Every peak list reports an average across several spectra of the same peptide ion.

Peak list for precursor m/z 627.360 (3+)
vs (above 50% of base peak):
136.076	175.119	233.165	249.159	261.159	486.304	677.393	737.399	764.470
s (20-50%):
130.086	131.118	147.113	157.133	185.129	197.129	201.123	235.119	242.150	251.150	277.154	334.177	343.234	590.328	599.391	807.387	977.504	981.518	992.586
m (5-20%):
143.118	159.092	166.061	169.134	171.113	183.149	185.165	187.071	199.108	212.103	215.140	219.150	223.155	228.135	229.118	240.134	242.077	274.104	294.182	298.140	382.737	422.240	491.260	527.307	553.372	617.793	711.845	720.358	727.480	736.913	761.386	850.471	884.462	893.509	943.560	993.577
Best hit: LYLHPEALSEKLPTLR
Estimated probability: 0.90
Mods: none
Chemical formula: C87H142N22O24
Intensity explained: 34%
Protein match: L-seryl-tRNA(Sec) selenium transferase (selA, P0A821)
Peak labels: imm(Y) 136.076 | y1 175.119 | a2 249.159 | b2 277.154 | internal-PEA 298.140 | y4 486.304 | b4 527.307 | y5 599.391 | y12++ 677.393 | y6 727.480 | y13-H2O++ 736.913 | b13-H2O++ 737.399 | y8 943.560

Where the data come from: Species of origin: Escherichia coli. The data were collected using HCD fragmentation.